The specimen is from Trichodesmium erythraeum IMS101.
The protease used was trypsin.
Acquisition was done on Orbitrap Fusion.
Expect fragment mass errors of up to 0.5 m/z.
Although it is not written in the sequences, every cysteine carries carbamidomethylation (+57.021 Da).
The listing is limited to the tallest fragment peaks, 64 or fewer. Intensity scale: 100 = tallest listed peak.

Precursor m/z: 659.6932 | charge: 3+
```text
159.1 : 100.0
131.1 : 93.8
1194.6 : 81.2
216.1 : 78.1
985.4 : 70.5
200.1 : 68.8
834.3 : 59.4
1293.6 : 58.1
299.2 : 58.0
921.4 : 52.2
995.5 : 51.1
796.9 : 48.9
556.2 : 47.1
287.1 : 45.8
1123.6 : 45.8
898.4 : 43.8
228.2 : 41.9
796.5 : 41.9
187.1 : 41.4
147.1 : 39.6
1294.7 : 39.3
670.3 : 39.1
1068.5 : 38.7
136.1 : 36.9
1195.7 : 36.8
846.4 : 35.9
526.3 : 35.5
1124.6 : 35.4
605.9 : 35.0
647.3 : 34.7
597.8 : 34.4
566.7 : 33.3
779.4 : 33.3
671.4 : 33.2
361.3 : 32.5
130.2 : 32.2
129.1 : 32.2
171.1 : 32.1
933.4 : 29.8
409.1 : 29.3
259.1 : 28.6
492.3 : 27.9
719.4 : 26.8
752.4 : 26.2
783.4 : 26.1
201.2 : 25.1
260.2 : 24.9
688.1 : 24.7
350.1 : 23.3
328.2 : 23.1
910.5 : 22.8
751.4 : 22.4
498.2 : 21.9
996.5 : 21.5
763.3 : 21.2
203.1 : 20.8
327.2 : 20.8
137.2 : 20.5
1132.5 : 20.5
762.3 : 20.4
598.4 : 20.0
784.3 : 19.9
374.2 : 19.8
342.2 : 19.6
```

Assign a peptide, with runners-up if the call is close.
1. SAGAVAQVVAKEDQYVTIK [firm]

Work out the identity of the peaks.
147.1 y1
260.2 y2
361.3 y3
751.4 y6
995.5 y8
498.2 y8++
1123.6 y9
1194.6 y10
597.8 y10++
1293.6 y11
647.3 y11++
796.5 y14++
846.4 y15++
910.5 y17++
159.1 b2
216.1 b3
287.1 b4
783.4 b9
492.3 b11++
556.2 b12++
129.1 y1-H2O
688.1 y12-H2O++
131.1 a2
259.1 a4
752.4 y13-NH3++ or y13-H2O++
136.1 immonium Y
996.5 y8 13C
1124.6 y9 13C
1195.7 y10 13C
1294.7 y11 13C

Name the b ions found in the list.
b2, b3, b4, b9, b11 and b12.

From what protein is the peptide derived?
Large ribosomal subunit protein uL2 (rplB, Q110B0), residues 157 to 175.